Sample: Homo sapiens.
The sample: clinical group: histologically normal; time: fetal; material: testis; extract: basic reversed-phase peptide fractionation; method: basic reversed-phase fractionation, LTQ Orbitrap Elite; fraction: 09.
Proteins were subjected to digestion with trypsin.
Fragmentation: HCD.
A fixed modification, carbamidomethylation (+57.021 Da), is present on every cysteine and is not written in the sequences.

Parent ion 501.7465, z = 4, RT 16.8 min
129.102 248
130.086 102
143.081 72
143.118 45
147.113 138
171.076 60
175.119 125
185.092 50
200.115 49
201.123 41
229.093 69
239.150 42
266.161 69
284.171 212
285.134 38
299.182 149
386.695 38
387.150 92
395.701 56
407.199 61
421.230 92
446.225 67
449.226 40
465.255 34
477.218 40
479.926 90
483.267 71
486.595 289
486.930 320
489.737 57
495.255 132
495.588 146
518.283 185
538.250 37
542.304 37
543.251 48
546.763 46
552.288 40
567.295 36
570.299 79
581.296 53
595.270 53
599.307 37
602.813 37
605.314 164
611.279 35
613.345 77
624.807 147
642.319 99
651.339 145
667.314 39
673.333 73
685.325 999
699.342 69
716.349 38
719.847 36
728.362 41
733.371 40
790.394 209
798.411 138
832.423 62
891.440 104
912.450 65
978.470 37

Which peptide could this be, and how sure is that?
(+43.01)-VRPSSDLNNSTGQSPHHK [confident, 99%]

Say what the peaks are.
b6 = 685.33, y1-H2O = 129.10, y2 = 284.17, y7 = 790.39, y4 = 518.28, y5 = 605.31, b2 = 299.18, y1 = 147.11, b7 = 798.41, y8 = 891.44, y1-NH3 = 130.09, PSSD internal = 387.15, y3 = 421.23, b5 = 570.30, b1 = 143.08, b4 = 483.27, NN internal = 229.09, y2-H2O = 266.16, y8++ = 446.23, b8 = 912.45, y9++ = 489.74, y7++ = 395.70, y11-NH3++ = 595.27, PS internal = 185.09, y10++ = 546.76, y6 = 733.37, b5-H2O = 552.29, b6-H2O = 667.31, y7-H2O++ = 386.70, y6-NH3 = 716.35, a5 = 542.30, y10-NH3++ = 538.25, y9 = 978.47, b4-H2O = 465.26

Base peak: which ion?
Identity of m/z 685.325: b6 - the first 6 residues (VRPSSD), charge 1+.